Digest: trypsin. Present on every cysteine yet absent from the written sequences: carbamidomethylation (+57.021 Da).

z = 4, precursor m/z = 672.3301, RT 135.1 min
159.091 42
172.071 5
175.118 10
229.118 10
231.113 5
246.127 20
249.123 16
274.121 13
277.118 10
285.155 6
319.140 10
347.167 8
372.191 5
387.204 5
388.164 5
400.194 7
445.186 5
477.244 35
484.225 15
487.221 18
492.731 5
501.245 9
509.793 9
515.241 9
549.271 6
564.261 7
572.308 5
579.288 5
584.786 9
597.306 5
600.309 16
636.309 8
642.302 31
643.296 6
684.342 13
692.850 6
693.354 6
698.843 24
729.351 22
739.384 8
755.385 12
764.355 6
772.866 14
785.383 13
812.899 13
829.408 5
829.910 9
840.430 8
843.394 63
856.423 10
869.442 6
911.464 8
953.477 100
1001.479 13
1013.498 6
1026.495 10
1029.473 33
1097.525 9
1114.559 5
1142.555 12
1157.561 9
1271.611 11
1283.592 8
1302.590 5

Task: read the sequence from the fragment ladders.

Charge 4+ and m/z 672.3301 put the neutral mass of the precursor at 2685.291 Da.

y ions in order from the C-terminus, measured from water plus a proton (19.018):
y1 175.118: +156.100 = R
y3 347.167: +172.049 = possibly D + G
y4 484.225: +137.058 = H
y5 597.306: +113.081 = L/I
y6 684.342: +87.036 = S
y7 785.383: +101.041 = T
y8 856.423: +71.040 = A
y9 953.477: +97.054 = P
y11 1157.561: +204.084 = possibly F + G
y12 1271.611: +114.050 = N
The gap from the last y ion to the whole peptide (MH+) is 1414.69, which corresponds to an unresolved gap

b ladder as read from the N-terminus, with a proton (1.007) as the base:
b 400.194: +399.187 = an unresolved gap
b 487.221: +87.027 = S
b 600.309: +113.088 = L/I
b 729.351: +129.042 = E
b 843.394: +114.043 = N
b 1029.473: +186.079 = W
b 1142.555: +113.082 = L/I
b 1302.590: +160.035 = C(+57.02)

The complement of y 1271.611 lies 113.10 from b 1302.590: L/I

From these steps alone: [399.187]SLENWLCLN[204.084]PATSLH[172.049]R. L = Leu or Ile.

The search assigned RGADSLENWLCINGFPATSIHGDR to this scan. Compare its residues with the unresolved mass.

399.187 Da is RGAD, whose residues add up to 399.187.
204.084 Da is GF, whose residues add up to 204.090.
172.049 Da is GD, whose residues add up to 172.048.
Peptide mass: 2685.272 Da (calculated).

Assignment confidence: 0.90
Annotated peaks:
W immonium 159.091
NG internal 172.071
y(1) 175.118
LC-28 internal 246.127
LC internal 274.121
ING internal 285.155
NGF internal 319.140
y(3) 347.167
LCI internal 387.204
CIN internal 388.164
b(4) 400.194
CING internal 445.186
y(9)^2 477.244
y(4) 484.225
b(5) 487.221
LCIN internal 501.245
b(9)^2 515.241
y(11)^2 579.288
y(5) 597.306
b(6) 600.309
y(12)^2 636.309
y(6) 684.342
y(13)^2 692.850
y(13)^2 iso1 693.354
b(7) 729.351
y(14)-17^2 764.355
y(14)^2 772.866
y(7) 785.383
y(15)^2 829.408
y(15)^2 iso1 829.910
b(8) 843.394
y(8) 856.423
y(9) 953.477
a(9) 1001.479
b(9) 1029.473
a(10) 1114.559
b(10) 1142.555
y(11) 1157.561
y(12) 1271.611
b(11) 1302.590
Apparently also in the isolation window: EFLDLIDAADATGHADIAR [z=3] - b(2) 277.118, y(7) 739.384, y(8) 840.430, y(9) 911.464, y(10) 1026.495, y(11) 1097.525, y(13) 1283.592